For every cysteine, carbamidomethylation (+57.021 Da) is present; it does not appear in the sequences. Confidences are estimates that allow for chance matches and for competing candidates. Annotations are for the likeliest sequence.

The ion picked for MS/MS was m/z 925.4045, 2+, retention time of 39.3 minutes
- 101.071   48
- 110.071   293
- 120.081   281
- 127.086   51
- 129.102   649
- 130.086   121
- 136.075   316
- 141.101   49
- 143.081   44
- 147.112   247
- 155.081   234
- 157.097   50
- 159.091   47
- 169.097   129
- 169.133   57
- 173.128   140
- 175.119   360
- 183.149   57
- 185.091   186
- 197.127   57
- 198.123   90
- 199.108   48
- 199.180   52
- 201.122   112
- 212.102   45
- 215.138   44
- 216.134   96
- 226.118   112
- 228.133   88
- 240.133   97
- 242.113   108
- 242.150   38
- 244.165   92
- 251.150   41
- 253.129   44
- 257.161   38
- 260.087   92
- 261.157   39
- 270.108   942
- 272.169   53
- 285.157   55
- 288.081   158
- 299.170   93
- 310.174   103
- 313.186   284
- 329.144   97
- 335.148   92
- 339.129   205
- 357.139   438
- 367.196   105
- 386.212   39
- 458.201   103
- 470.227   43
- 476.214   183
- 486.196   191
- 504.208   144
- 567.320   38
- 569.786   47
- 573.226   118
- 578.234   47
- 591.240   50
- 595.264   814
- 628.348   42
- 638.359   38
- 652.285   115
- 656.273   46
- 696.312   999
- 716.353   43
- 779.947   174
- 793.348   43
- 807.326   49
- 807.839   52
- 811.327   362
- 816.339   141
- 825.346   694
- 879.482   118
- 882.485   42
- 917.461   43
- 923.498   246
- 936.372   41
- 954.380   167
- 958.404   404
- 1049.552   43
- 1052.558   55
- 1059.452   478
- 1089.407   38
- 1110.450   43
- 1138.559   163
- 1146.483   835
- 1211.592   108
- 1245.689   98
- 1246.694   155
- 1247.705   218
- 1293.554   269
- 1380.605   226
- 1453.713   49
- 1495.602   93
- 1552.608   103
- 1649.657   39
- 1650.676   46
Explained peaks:
y1 +R 175.119
y2 +C 335.148
y4 +PY 595.264
y5 +T 696.312
y7 +FD 958.404
y8 +T 1059.452
y9 +S 1146.483
y10 +F 1293.554
y12 +DS 1495.602
y14^2 +PG 825.346
b2 +LS 201.122
b5 +PGD 470.227
y4-NH3 578.234
y14-H2O^2 816.339
a2 173.128
PG-CO internal 127.086
PG internal 155.081
SP-CO internal 157.097
SP internal 185.091
TP internal 199.108
SPG internal 242.113
GDS internal 260.087
PGD internal 270.108
SPGD internal 357.139
PGDSF internal 504.208
PGDSFS internal 591.240
imm. F 120.081
imm. Y 136.075
Proposed sequence: LSPGDSFSTFDTPYCR
Confidence: 99%
Close rivals: none
PTMs: only the fixed ones; Calculated monoisotopic mass: 1848.7989 Da; Error: -2.4 ppm; Bonds covered: 11 of 15; Observed mass: 1848.794 Da; Order taken from the database: L1-S2, P3-G4, F10-D11, P13-Y14

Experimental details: Biological source: Homo sapiens. Conditions of this sample: run type: fraction series; strain: HCCLM3; material: cells; health: hepatocellular carcinoma; method: Q Exactive, data-dependent LC-MS/MS. Fragment ions were generated by HCD.